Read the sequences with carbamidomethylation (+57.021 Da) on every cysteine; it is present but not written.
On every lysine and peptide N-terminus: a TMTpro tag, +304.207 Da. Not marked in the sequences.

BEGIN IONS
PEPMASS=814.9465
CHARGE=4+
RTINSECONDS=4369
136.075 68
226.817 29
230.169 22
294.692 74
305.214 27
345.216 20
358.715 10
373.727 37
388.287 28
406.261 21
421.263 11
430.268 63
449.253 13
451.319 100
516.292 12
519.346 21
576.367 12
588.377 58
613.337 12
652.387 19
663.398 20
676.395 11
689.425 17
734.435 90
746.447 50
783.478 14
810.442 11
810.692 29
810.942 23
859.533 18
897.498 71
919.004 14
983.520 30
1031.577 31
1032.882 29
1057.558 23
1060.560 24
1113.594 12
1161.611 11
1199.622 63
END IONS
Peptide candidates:
1. TIGSAYYTENKEFLGDIGTHK, probability 0.99
Elemental formula: C129[13C]21H233N29[15N]6O44
Calculated mass: 3255.7597 Da
Precursor error: -0.9 ppm
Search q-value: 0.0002
From protein: Putative Flp pilus-assembly TadG-like N-terminal domain-containing protein (Bd0148, Q6MRD9)
Protein positions: 586-606
Organism: Bdellovibrio bacteriovorus
Order taken from the database: E9-K11, F13-L14, G15-D16
Peak identities:
| m/z | ion |
|---|---|
| 451.319 | y1 |
| 588.377 | y2 |
| 294.692 | y2^2 |
| 689.425 | y3 |
| 345.216 | y3^2 |
| 746.447 | y4 |
| 373.727 | y4^2 |
| 859.533 | y5 |
| 430.268 | y5^2 |
| 1031.577 | y7 |
| 516.292 | y7^2 |
| 406.261 | b1 |
| 519.346 | b2 |
| 576.367 | b3 |
| 663.398 | b4 |
| 734.435 | b5 |
| 897.498 | b6 |
| 1060.560 | b7 |
| 1161.611 | b8 |
| 919.004 | b11^2 |
| 983.520 | b12^2 |
| 1113.594 | b14^2 |
| 1199.622 | b16^2 |
| 421.263 | y5-18^2 |
| 810.442 | p-18^4 |
| 810.692 | p-17^4 |
| 676.395 | int. ENK |
| 136.075 | Y immonium |
| 305.214 | tag ion |
| 810.942 | p-17^4 13C |

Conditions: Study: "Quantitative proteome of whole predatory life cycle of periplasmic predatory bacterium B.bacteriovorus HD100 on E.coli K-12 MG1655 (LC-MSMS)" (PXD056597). This one is from Bdellovibrio bacteriovorus HD100. Experimental condition: strain: HD100 and K-12 MG1655; material: cell pellet; genotype: wild type; medium: Ca/HEPES buffer. The digest was prepared with trypsin. Data were collected on Orbitrap Fusion Lumos.